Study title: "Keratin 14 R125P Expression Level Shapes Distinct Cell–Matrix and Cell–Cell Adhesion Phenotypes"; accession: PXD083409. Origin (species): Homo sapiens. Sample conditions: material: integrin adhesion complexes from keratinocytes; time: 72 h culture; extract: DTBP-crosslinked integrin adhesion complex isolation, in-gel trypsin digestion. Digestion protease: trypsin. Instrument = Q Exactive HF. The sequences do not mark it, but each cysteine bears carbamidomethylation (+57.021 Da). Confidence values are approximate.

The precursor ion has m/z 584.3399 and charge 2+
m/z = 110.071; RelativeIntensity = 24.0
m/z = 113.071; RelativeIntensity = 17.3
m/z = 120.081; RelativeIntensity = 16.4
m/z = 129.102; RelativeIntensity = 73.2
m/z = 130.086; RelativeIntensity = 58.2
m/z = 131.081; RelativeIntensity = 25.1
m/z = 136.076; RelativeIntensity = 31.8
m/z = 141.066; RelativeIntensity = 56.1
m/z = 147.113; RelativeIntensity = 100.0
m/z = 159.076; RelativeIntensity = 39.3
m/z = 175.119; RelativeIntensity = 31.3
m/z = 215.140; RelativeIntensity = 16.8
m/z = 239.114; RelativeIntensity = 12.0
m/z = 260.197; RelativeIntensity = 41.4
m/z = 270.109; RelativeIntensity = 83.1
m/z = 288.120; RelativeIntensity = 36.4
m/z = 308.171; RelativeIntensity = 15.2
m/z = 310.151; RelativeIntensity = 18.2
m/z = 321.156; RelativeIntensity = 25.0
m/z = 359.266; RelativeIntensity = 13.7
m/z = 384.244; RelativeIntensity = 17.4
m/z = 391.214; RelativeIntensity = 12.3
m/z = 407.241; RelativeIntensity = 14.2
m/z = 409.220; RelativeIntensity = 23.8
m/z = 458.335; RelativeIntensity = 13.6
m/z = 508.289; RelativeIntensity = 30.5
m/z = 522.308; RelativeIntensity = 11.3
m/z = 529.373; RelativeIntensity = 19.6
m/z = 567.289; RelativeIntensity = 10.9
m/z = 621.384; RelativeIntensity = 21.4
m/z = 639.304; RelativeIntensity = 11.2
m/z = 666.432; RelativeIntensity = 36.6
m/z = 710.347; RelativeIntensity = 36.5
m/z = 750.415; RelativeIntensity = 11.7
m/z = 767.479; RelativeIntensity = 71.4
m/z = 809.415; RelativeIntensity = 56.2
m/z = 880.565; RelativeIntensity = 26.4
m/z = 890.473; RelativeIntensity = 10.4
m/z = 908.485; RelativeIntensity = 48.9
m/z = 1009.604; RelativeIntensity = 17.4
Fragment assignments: 147.113 [y1], 270.109 [b3-H2O], 129.102 [y1-H2O], 767.479 [y7], 130.086 [y1-NH3], 809.415 [b8], 141.066 [b2-H2O], 908.485 [b9], 260.197 [y2], 159.076 [b2], 666.432 [y6], 710.347 [b7], 288.120 [b3], 880.565 [y8], 131.081 [a2], 110.071 [Imm-H], 409.220 [THAV internal], 529.373 [y5], 310.151 [THA internal], 1009.604 [y9], 384.244 [y7^2+], 215.140 [IT internal], 308.171 [HAV internal], 407.241 [HAVV internal], 359.266 [y3], 458.335 [y4], 239.114 [TH internal], 639.304 [b6], 890.473 [b9-H2O]
What it could be:
* GTEITHAVVIK: 0.99
Modifications: none; Monoisotopic mass: 1166.6659 Da; Cleavages seen: 9 of 10; Neutral mass: 1166.665 Da; Order taken from the database: G1-T2